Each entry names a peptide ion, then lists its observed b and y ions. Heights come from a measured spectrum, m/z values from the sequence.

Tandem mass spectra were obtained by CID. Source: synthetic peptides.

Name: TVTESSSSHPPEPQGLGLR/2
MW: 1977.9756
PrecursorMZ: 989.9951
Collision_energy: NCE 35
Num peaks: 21
458.3085 10 y4
515.3300 10 y5
532.2984 20 y10++
731.3759 10 y14++
740.4413 230 y7
761.3444 20 b15++
774.8919 50 y15++
779.3417 10 b8
839.4132 10 y16++
869.4839 20 y8
889.9370 60 y17++
916.4007 250 b9
966.5367 80 y9
1013.4534 10 b10
1063.5895 999 y10
1200.6484 60 y11
1239.5488 130 b12
1287.6804 30 y12
1374.7124 20 y13
1464.6602 10 b14
1634.7656 10 b16

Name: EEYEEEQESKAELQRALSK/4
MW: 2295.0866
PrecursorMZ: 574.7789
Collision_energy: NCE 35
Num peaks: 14
259.0925 30 b2
408.2585 20 y7++
410.9103 30 y11+++
422.1558 50 b3
453.9245 60 y12+++
472.7798 10 y8++
496.6107 190 y13+++
508.2984 50 y9++
539.6249 709 y14+++
582.6391 659 y15+++
615.8619 30 y11++
625.6533 999 y16+++
680.2410 699 b5
744.4125 30 y13++

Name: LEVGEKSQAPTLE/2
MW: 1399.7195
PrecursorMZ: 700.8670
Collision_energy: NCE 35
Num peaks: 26
243.1339 60 b2
261.1445 70 y2
342.2024 40 b3
399.2238 30 b4
459.2449 470 y4
501.7588 20 y9++
520.2745 50 b10++
528.2664 50 b5
530.2820 999 y5
570.7984 150 b11++
579.8037 220 y11++
627.3405 210 b12++
644.3250 60 y12++
656.3614 100 b6
658.3406 30 y6
743.3934 30 b7
745.3727 40 y7
871.4520 380 b8
873.4677 80 y8
942.4891 699 b9
1002.5102 20 y9
1039.5419 20 b10
1059.5317 130 y10
1140.5895 140 b11
1158.6001 80 y11
1253.6736 20 b12

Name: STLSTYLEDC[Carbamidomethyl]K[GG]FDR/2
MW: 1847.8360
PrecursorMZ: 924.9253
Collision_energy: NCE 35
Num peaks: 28
290.1459 40 y2
302.1711 10 b3
389.2031 30 b4
437.2143 170 y3
490.2508 20 b5
542.2299 20 y7++
598.7719 190 y8++
653.3141 50 b6
679.3522 160 y4
680.3035 100 y9++
730.8274 260 y10++
766.3981 60 b7
774.3434 370 y11++
830.8854 310 y12++
839.3829 539 y5
881.4092 40 y13++
895.4407 50 b8
954.4098 729 y6
1010.4677 100 b9
1083.4524 999 y7
1170.4983 30 b10
1196.5365 939 y8
1359.5997 470 y9
1412.6362 90 b11
1460.6475 190 y10
1547.6794 100 y11
1559.7046 50 b12
1674.7316 90 b13

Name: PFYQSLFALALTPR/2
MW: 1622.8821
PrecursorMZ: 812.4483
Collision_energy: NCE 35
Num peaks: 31
245.1284 40 b2
272.1717 120 y2
371.2345 20 y7++
373.2194 220 y3
408.1918 130 b3
444.7687 20 y8++
486.3035 140 y4
501.3108 10 y9++
536.2504 250 b4
544.8268 20 y10++
557.3406 450 y5
608.8561 60 y11++
623.2824 360 b5
670.4246 320 y6
690.3877 100 y12++
736.3665 200 b6
741.4617 430 y7
763.9219 60 y13++
883.4349 140 b7
888.5302 999 y8
954.4720 180 b8
1001.6143 400 y9
1067.5560 420 b9
1088.6462 549 y10
1138.5931 140 b10
1216.7048 310 y11
1251.6772 290 b11
1352.7249 170 b12
1379.7682 290 y12
1449.7777 20 b13
1526.8365 20 y13

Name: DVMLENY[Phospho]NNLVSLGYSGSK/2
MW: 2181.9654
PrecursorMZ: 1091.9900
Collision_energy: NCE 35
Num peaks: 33
346.1431 30 b3
378.1983 30 y4
459.2272 20 b4
541.2617 50 y5
562.8010 10 y11++
588.2698 40 b5
598.2831 400 y6
702.3127 20 b6
711.3672 150 y7
741.3372 10 y13++
798.3992 999 y8
862.8800 10 y15++
897.4677 310 y9
919.4221 120 y16++
945.3423 60 b7
984.9423 100 y17++
1010.5517 120 y10
1034.4764 80 y18++
1059.3853 240 b8
1124.5946 80 y11
1173.4282 40 b9
1238.6376 150 y12
1286.5123 190 b10
1385.5807 430 b11
1472.6127 60 b12
1481.6672 50 y13
1585.6968 100 b13
1595.7101 120 y14
1642.7183 20 b14
1724.7527 30 y15
1805.7816 50 b15
1837.8368 10 y16
1892.8136 20 b16

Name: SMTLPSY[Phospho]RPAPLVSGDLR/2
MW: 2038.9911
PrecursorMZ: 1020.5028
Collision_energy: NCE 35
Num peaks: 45
288.2030 260 y2
320.1275 30 b3
433.2115 30 b4
460.2514 70 y4
464.2665 30 y9++
512.7929 30 y10++
530.2643 60 b5
547.2834 100 y5
557.2436 40 b9++
590.8435 70 y11++
592.7621 20 b10++
617.2963 50 b6
641.2885 10 b11++
646.3519 80 y6
697.8306 50 b12++
712.3583 70 y12++
747.3647 100 b13++
759.4359 90 y7
790.8807 20 b14++
804.4007 839 y14++
819.3915 50 b15++
856.4887 490 y8
860.3260 380 b7
860.9427 190 y15++
876.9050 50 b16++
911.4666 400 y16++
927.5258 150 y9
933.4470 80 b17++
976.9868 390 y17++
1024.5786 60 y10
1113.4799 60 b9
1180.6797 20 y11
1184.5170 360 b10
1281.5697 40 b11
1394.6538 120 b12
1423.7094 50 y12
1493.7222 170 b13
1510.7413 100 y13
1580.7543 20 b14
1607.7942 320 y14
1637.7758 10 b15
1720.8782 10 y15
1752.8026 999 b16
1821.9259 20 y16
1865.8867 110 b17

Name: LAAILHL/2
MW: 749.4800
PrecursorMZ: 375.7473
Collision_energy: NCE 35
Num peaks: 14
132.1019 30 y1
185.1284 410 b2
256.1656 90 b3
269.1608 30 y2
283.6867 20 y5++
310.2000 70 b6++
319.2052 60 y6++
369.2496 140 b4
382.2449 90 y3
482.3337 20 b5
495.3289 110 y4
566.3661 999 y5
619.3926 70 b6
637.4032 130 y6

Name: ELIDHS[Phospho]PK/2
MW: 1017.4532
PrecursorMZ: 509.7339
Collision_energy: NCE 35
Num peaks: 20
147.1128 40 y1
243.1339 260 b2
244.1656 999 y2
274.6151 100 y4++
304.6556 140 b5++
332.1285 190 y5++
356.2180 60 b3
388.1548 90 b6++
388.6706 430 y6++
411.1639 320 y3
436.6811 120 b7++
445.2126 310 y7++
471.2449 170 b4
548.2228 360 y4
608.3038 80 b5
663.2498 490 y5
775.3022 350 b6
776.3339 639 y6
872.3550 120 b7
889.4179 30 y7

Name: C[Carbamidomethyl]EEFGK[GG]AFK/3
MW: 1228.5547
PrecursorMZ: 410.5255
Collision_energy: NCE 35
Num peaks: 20
147.1128 340 y1
183.1128 90 y3++
290.0805 240 b2
294.1812 759 y2
304.1818 240 y4++
332.6925 460 y5++
365.2183 999 y3
419.1231 400 b3
433.1791 330 b6++
468.6976 200 b7++
470.7480 140 y7++
535.2693 90 y8++
542.2318 240 b8++
566.1915 300 b4
607.3562 260 y4
623.2130 150 b5
664.3777 110 y5
811.4461 10 y6
865.3509 30 b6
936.3880 60 b7

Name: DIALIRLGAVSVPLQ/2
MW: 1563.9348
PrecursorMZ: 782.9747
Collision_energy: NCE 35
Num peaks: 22
357.2133 519 y3
413.2395 20 b4
456.2816 60 y4
526.3235 70 b5
543.3137 100 y5
604.8717 20 b12++
642.3821 50 y6
653.3981 10 b13++
682.4246 40 b6
709.9401 30 b14++
713.4192 40 y7
725.4612 20 y14++
770.4407 20 y8
795.5087 30 b7
852.5302 60 b8
883.5247 20 y9
923.5673 90 b9
1022.6357 470 b10
1039.6259 40 y10
1109.6677 110 b11
1152.7100 20 y11
1208.7361 999 b12

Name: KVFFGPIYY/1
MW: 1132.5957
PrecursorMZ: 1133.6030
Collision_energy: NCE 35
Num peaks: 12
345.1445 30 y2
375.2391 10 b3
522.3075 90 b4
555.2813 90 y4
579.3289 130 b5
612.3028 90 y5
676.3817 20 b6
759.3712 130 y6
789.4658 370 b7
906.4396 140 y7
952.5291 999 b8
1005.5081 20 y8

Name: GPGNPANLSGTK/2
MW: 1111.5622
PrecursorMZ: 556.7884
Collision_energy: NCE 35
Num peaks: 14
212.1030 20 b3
305.1819 30 y3
326.1459 310 b4
392.2140 80 y4
394.2191 160 y8++
451.2405 20 y9++
494.2358 10 b6
505.2980 50 y5
528.2776 70 y11++
619.3409 60 y6
690.3781 50 y7
787.4308 999 y8
901.4738 30 y9
958.4952 80 y10

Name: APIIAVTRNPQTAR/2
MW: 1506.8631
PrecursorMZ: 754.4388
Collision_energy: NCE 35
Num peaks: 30
246.1561 31 y2
282.1812 323 b3
347.2037 92 y3
395.2653 400 b4
411.7634 31 b8++
466.3024 369 b5
468.7849 31 b9++
472.2570 46 y8++
475.2623 31 y4
517.3113 15 b10++
521.7913 61 y9++
557.3098 92 y10++
565.3708 246 b6
572.3151 999 y5
613.8518 108 y11++
666.4185 92 b7
670.3939 154 y12++
686.3580 968 y6
718.9202 138 y13++
822.5196 553 b8
842.4591 46 y7
936.5625 830 b9
943.5068 92 y8
1033.6152 46 b10
1042.5752 77 y9
1113.6123 77 y10
1161.6738 246 b11
1226.6964 15 y11
1262.7216 138 b12
1333.7587 753 b13